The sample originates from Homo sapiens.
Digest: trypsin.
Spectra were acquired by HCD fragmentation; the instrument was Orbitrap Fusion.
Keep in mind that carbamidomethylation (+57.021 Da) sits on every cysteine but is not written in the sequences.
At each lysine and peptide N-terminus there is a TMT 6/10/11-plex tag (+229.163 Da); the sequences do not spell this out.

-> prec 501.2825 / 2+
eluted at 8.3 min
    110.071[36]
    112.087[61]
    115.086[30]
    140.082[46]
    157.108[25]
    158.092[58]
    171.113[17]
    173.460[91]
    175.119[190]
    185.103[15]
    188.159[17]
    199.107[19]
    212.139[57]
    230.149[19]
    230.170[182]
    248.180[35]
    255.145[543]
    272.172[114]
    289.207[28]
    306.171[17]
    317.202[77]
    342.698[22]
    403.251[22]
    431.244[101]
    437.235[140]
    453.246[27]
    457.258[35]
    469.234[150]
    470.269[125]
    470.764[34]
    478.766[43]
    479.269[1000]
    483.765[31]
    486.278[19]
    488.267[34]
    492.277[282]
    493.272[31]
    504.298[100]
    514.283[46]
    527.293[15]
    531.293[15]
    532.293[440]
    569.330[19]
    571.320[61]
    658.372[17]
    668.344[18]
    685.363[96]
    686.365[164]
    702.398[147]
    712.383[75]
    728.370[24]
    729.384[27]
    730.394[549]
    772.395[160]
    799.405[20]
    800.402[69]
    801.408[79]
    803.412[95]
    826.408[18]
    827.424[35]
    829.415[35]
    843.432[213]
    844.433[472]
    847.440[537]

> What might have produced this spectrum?
* SNTPTPR - 98%

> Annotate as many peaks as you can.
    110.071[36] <?>
    112.087[61] <Imm-R-17>
    115.086[30] <?>
    140.082[46] <?>
    157.108[25] <y1-18>
    158.092[58] <y1-17>
    171.113[17] <internal-TP-28>
    173.460[91] <?>
    175.119[190] <y1>
    185.103[15] <?>
    188.159[17] <?>
    199.107[19] <internal-TP>
    212.139[57] <?>
    230.149[19] <?>
    230.170[182] <tag ion>
    248.180[35] <?>
    255.145[543] <y2-17>
    272.172[114] <y2>
    289.207[28] <a1>
    306.171[17] <?>
    317.202[77] <b1>
    342.698[22] <?>
    403.251[22] <a2>
    431.244[101] <b2>
    437.235[140] <?>
    453.246[27] <y4-17>
    457.258[35] <?>
    469.234[150] <?>
    470.269[125] <y4>
    470.764[34] <?>
    478.766[43] <?>
    479.269[1000] <?>
    483.765[31] <?>
    486.278[19] <?>
    488.267[34] <?>
    492.277[282] <prec-18^2>
    493.272[31] <?>
    504.298[100] <a3>
    514.283[46] <b3-18>
    527.293[15] <?>
    531.293[15] <?>
    532.293[440] <b3>
    569.330[19] <?>
    571.320[61] <y5>
    658.372[17] <?>
    668.344[18] <?>
    685.363[96] <y6>
    686.365[164] <?>
    702.398[147] <a5>
    712.383[75] <b5-18>
    728.370[24] <?>
    729.384[27] <?>
    730.394[549] <b5>
    772.395[160] <?>
    799.405[20] <?>
    800.402[69] <?>
    801.408[79] <?>
    803.412[95] <?>
    826.408[18] <?>
    827.424[35] <?>
    829.415[35] <?>
    843.432[213] <?>
    844.433[472] <?>
    847.440[537] <?>